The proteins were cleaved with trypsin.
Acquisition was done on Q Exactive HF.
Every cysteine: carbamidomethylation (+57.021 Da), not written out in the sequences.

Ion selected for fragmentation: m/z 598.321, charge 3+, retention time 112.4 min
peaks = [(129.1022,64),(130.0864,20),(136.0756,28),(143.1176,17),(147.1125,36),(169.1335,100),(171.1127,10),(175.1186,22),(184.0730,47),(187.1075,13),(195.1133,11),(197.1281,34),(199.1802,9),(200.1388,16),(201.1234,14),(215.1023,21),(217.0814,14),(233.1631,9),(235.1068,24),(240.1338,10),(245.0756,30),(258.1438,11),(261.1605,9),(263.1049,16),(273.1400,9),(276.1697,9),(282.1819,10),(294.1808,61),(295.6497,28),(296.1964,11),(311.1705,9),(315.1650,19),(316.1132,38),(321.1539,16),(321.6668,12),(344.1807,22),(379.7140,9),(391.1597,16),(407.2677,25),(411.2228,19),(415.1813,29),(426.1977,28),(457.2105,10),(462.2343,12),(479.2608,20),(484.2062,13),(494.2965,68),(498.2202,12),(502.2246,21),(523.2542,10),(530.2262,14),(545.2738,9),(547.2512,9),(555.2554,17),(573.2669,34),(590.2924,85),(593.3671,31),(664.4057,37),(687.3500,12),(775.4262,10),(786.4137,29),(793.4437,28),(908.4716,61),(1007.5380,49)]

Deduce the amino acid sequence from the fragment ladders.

A precursor at m/z 598.321 with charge 3+ means a neutral mass of 1791.941 Da.

Here is the y series, read from the C-terminus and starting from water plus a proton (19.018):
y1 147.1125: +128.0947 = K
y2 294.1808: +147.0683 = F
y3 407.2677: +113.0869 = L/I
y4 494.2965: +87.0288 = S
y5 593.3671: +99.0706 = V
y6 664.4057: +71.0386 = A
y7 793.4437: +129.0380 = E
y8 908.4716: +115.0279 = D
y9 1007.5380: +99.0664 = V
Subtracting the last y ion from MH+: 785.41 = a stretch of undetermined residues

b ladder, read from the N-terminal end, beginning with a proton (1.007):
b2 200.1388: +199.1315 = a gap, perhaps A + K
b3 315.1650: +115.0262 = D
b4 462.2343: +147.0693 = F
b5 590.2924: +128.0581 = Q
b6 687.3500: +97.0576 = P
b7 786.4137: +99.0637 = V

So far the sequence reads <gap 199.1315>DFQPVVDEAVSLFK, with masses in place of the unread parts. Any L could be I.

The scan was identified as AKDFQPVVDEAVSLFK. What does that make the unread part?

Gap 199.1315 -> AK (199.132)
Its calculated mass is 1791.941 Da, and the precursor gives 1791.941.

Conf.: confident
Fragment annotation:
147.11  y1
294.18  y2
407.27  y3
494.30  y4
593.37  y5
664.41  y6
793.44  y7
908.47  y8
1007.54  y9
200.14  b2
315.17  b3
462.23  b4
590.29  b5
295.65  b5++
687.35  b6
786.41  b7
129.10  y1-H2O
130.09  y1-NH3
276.17  y2-H2O
775.43  y7-H2O
573.27  b5-NH3
143.12  int(AV-CO)
169.13  int(PV-CO)
171.11  int(AV)
187.11  int(VS)
197.13  int(PV)
201.12  int(SL)
215.10  int(VD)
217.08  int(DE-CO)
233.16  int(LF-CO)
240.13  int(AVS-H2O)
245.08  int(DE)
258.14  int(AVS)
261.16  int(LF)
296.20  int(PVV)
316.11  int(DEA)
391.16  int(DFQ)
411.22  int(PVVD)
415.18  int(VDEA)